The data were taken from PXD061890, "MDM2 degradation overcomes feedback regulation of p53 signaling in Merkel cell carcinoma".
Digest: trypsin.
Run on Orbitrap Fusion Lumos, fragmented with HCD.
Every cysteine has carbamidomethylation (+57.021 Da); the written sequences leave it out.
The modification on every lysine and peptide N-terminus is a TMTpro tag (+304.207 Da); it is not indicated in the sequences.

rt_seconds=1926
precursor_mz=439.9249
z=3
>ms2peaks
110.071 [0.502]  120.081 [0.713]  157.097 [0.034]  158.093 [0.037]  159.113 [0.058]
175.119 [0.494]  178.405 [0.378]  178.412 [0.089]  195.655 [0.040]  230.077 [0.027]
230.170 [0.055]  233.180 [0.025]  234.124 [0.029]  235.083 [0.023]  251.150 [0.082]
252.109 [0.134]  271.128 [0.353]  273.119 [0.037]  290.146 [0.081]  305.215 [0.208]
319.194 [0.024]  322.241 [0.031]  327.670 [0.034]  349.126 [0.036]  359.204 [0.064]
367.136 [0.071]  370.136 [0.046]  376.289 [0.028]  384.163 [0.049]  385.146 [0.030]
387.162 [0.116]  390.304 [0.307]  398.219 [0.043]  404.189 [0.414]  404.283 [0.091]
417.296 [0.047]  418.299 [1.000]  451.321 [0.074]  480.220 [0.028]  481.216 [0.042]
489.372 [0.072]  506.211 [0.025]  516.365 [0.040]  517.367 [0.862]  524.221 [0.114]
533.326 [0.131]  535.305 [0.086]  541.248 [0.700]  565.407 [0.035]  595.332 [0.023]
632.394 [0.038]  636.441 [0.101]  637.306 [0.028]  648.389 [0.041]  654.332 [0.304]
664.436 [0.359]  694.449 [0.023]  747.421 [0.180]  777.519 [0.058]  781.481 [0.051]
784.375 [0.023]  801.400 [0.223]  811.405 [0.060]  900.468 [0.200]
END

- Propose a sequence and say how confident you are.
  IVFLHNDR (99%)

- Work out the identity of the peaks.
  b1 (418.299), b2 (517.367), imm. F (120.081), y4 (541.248), imm. H (110.071), y1 (175.119), y3 (404.189), b3 (664.436), y4(2+) (271.128), a1 (390.304), y5 (654.332), y6 (801.400), tag ion (305.215), y7 (900.468), internal-HN (252.109), y3-17 (387.162), y4-17 (524.221), a3 (636.441), internal-LH (251.150), y2 (290.146), a2 (489.372), internal-HND (367.136), b4 (777.519), internal-FLH (398.219), y1-17 (158.093), y2-17 (273.119), y5(2+) (327.670), y5-17 (637.306), internal-LHND (480.220), internal-ND (230.077), y6-17 (784.375)